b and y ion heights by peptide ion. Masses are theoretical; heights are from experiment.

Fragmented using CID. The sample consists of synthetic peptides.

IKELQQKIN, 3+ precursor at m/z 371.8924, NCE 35
133.061 0.110 "y1"
242.186 0.060 "b2"
246.145 0.030 "y2"
251.653 0.040 "y4^2"
306.689 0.250 "b5^2"
315.682 0.070 "y5^2"
434.766 0.050 "b7^2"
436.745 0.060 "y7^2"
484.313 0.090 "b4"
491.308 0.120 "b8^2"
500.793 1.000 "y8^2"
502.298 0.450 "y4"
612.372 0.020 "b5"
630.357 0.010 "y5"
740.430 0.010 "b6"

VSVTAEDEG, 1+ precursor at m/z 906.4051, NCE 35
320.109 0.010 "y3"
449.151 0.030 "y4"
458.261 0.070 "b5"
520.189 0.040 "y5"
587.304 0.170 "b6"
621.236 0.240 "y6"
702.330 0.340 "b7"
720.305 0.220 "y7"
831.373 1.000 "b8"

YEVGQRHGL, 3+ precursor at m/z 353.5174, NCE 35
189.123 0.020 "y2"
293.113 0.200 "b2"
334.185 0.110 "y6^2"
383.720 1.000 "y7^2"
435.714 0.020 "b7^2"
448.241 0.290 "y8^2"
449.203 0.110 "b4"
464.225 0.020 "b8^2"

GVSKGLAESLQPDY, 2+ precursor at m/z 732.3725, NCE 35
297.108 0.040 "y2"
372.224 0.010 "b4"
394.161 0.560 "y3"
522.219 0.070 "y4"
535.796 0.030 "b11^2"
542.330 0.060 "b6"
584.322 0.040 "b12^2"
610.812 0.020 "y11^2"
613.367 0.070 "b7"
635.304 0.030 "y5"
641.836 0.070 "b13^2"
654.328 0.080 "y12^2"
703.862 0.220 "y13^2"
722.336 0.100 "y6"
742.409 0.110 "b8"
829.441 0.030 "b9"
851.378 0.060 "y7"
922.415 0.070 "y8"
942.525 0.140 "b10"
1035.499 0.020 "y9"
1070.584 1.000 "b11"
1092.521 0.020 "y10"

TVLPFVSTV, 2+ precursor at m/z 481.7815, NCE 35
201.123 0.090 "b2"
219.134 0.040 "y2"
306.166 0.640 "y3"
314.207 0.130 "b3"
405.234 0.060 "y4"
411.260 0.020 "b4"
558.329 0.060 "b5"
649.356 0.210 "y6"
657.397 1.000 "b6"
744.429 0.050 "b7"
762.440 0.070 "y7"
845.477 0.130 "b8"

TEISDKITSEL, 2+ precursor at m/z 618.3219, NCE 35
231.098 0.400 "b2"
261.145 0.060 "y2"
344.182 0.230 "b3"
345.705 0.030 "y6^2"
348.177 0.130 "y3"
403.219 0.020 "y7^2"
431.214 0.100 "b4"
444.737 0.050 "b8^2"
446.735 0.040 "y8^2"
449.224 0.190 "y4"
488.253 0.140 "b9^2"
503.277 0.140 "y9^2"
546.241 0.110 "b5"
552.775 1.000 "b10^2"
562.308 0.190 "y5"
567.798 0.020 "y10^2"
674.336 0.110 "b6"
690.403 0.060 "y6"
787.420 0.360 "b7"
805.430 0.120 "y7"
888.467 0.390 "b8"
892.462 0.950 "y8"
975.499 0.170 "b9"
1005.546 0.570 "y9"
1104.542 0.210 "b10"

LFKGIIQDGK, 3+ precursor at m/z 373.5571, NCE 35
147.113 0.020 "y1"
204.134 0.310 "y2"
224.114 0.050 "y4^2"
261.160 0.120 "b2"
280.656 0.230 "y5^2"
319.161 0.180 "y3"
336.726 0.170 "b6^2"
337.198 0.080 "y6^2"
389.255 0.020 "b3"
400.755 0.080 "b7^2"
429.756 0.890 "y8^2"
446.276 0.050 "b4"
447.220 0.470 "y4"
458.269 0.480 "b8^2"
486.779 0.020 "b9^2"
503.290 1.000 "y9^2"
559.360 0.280 "b5"
560.304 0.200 "y5"
672.444 0.080 "b6"
673.388 0.030 "y6"
730.409 0.070 "y7"

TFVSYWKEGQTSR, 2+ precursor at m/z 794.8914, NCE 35
249.123 0.130 "b2"
262.151 0.030 "y2"
339.164 0.020 "y6^2"
348.192 0.060 "b3"
363.199 0.070 "y3"
403.212 0.020 "y7^2"
435.224 0.050 "b4"
491.257 0.060 "y4"
496.251 0.080 "y8^2"
521.256 0.010 "b8^2"
548.279 0.640 "y5"
549.766 0.190 "b9^2"
577.783 0.140 "y9^2"
598.287 0.050 "b5"
613.796 0.020 "b10^2"
621.299 0.630 "y10^2"
664.320 0.030 "b11^2"
670.833 0.960 "y11^2"
677.321 0.880 "y6"
744.367 0.150 "y12^2"
784.366 0.110 "b6"
805.416 0.750 "y7"
912.461 0.030 "b7"
991.496 1.000 "y8"
1041.504 0.230 "b8"
1098.526 0.030 "b9"
1154.559 0.300 "y9"
1226.584 0.050 "b10"
1241.591 0.490 "y10"
1327.632 0.020 "b11"
1340.659 0.140 "y11"
1414.664 0.020 "b12"

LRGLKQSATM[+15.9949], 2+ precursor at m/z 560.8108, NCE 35
166.053 0.121 "y1"
267.101 0.448 "y2"
270.192 0.172 "b2"
284.700 0.017 "b5^2"
327.214 0.052 "b3"
338.138 0.069 "y3"
341.165 0.017 "y6^2"
348.729 0.069 "b6^2"
392.245 0.069 "b7^2"
425.170 0.293 "y4"
426.218 0.069 "y8^2"
427.764 0.224 "b8^2"
440.298 0.414 "b4"
478.288 1.000 "b9^2"
504.269 0.190 "y9^2"
553.229 0.241 "y5"
568.393 0.535 "b5"
681.324 0.172 "y6"
696.452 0.672 "b6"
783.484 0.207 "b7"
794.408 0.017 "y7"
851.429 0.241 "y8"
854.521 0.862 "b8"
955.568 0.276 "b9"

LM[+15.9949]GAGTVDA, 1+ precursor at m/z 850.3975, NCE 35
261.127 0.020 "b2"
304.150 0.039 "y3"
318.148 0.039 "b3"
389.185 0.098 "b4"
446.207 0.098 "b5"
462.219 0.059 "y5"
533.257 0.078 "y6"
547.254 0.196 "b6"
590.278 0.824 "y7"
646.323 0.921 "b7"
737.313 0.078 "y8"
761.350 1.000 "b8"

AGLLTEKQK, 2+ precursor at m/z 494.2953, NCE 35
147.113 0.152 "y1"
242.150 0.380 "b3"
275.171 0.101 "y2"
317.182 0.304 "y5^2"
355.234 0.101 "b4"
357.213 0.013 "b7^2"
373.724 0.304 "y6^2"
403.266 0.266 "y3"
421.243 0.076 "b8^2"
430.266 0.392 "y7^2"
456.282 0.076 "b5"
458.777 0.380 "y8^2"
532.309 0.215 "y4"
585.324 0.190 "b6"
633.357 1.000 "y5"
713.419 0.076 "b7"
746.441 0.443 "y6"
841.478 0.380 "b8"
859.525 0.101 "y7"

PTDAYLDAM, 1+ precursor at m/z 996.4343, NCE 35
314.135 0.150 "b3"
385.172 0.150 "b4"
449.206 0.020 "y4"
548.235 0.380 "b5"
612.270 0.060 "y5"
661.319 0.510 "b6"
683.307 0.020 "y6"
776.346 1.000 "b7"
798.334 0.020 "y7"
847.383 0.830 "b8"